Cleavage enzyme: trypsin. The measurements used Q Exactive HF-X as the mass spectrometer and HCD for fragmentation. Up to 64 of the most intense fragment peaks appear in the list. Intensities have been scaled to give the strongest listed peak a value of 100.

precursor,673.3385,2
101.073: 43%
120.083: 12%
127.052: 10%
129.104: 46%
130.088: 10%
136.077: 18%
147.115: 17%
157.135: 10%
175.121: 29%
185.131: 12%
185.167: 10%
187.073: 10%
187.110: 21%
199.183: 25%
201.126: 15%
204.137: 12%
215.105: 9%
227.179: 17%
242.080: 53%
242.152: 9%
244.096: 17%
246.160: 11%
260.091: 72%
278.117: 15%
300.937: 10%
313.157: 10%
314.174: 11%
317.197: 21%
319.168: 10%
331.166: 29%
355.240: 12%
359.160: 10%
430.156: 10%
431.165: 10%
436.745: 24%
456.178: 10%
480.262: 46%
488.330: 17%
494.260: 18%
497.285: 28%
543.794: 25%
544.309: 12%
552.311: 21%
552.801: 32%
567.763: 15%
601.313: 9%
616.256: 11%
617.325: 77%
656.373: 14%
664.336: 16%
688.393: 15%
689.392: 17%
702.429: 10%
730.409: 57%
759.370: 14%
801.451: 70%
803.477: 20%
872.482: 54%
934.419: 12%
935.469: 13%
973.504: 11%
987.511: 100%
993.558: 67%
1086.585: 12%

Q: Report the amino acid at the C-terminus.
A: Arginine [R].

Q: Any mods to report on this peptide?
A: The answer is no.

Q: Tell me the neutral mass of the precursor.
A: First m/z − 1.00728, then × 2: 1344.662 Da.

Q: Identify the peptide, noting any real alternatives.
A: GSDVDAALHYAAR
Estimated confidence: 99%

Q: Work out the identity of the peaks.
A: [(127.052, "b_2-H2O"), (136.077, "immonium Y"), (157.135, "AL-CO internal"), (175.121, "y_1"), (185.131, "AL internal"), (187.073, "DA internal"), (187.110, "DV-CO internal"), (215.105, "DV internal"), (242.080, "b_3-H2O"), (246.160, "y_2"), (260.091, "b_3"), (317.197, "y_3"), (331.166, "a_4"), (359.160, "b_4"), (436.745, "y_8++"), (456.178, "b_5-H2O"), (480.262, "y_4"), (494.260, "y_9++"), (543.794, "y_10++"), (601.313, "y_11++"), (616.256, "b_7"), (617.325, "y_5"), (664.336, "prec-H2O++"), (730.409, "y_6"), (801.451, "y_7"), (872.482, "y_8"), (987.511, "y_9"), (1086.585, "y_10")]

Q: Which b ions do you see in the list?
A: b3, b4 and b7.

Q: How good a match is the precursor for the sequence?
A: The theoretical m/z is 673.3284, which gives an error of +15.0 ppm.

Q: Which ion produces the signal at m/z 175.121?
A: The peak at m/z 175.121 is y_1: the last residue (R), charge 1+.

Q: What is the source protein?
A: Replication-associated recombination protein A (KII88_08660, A0AB35G1B3, Leuconostoc gelidum), residues 254 to 266; it is shared, with other genes numbering 2.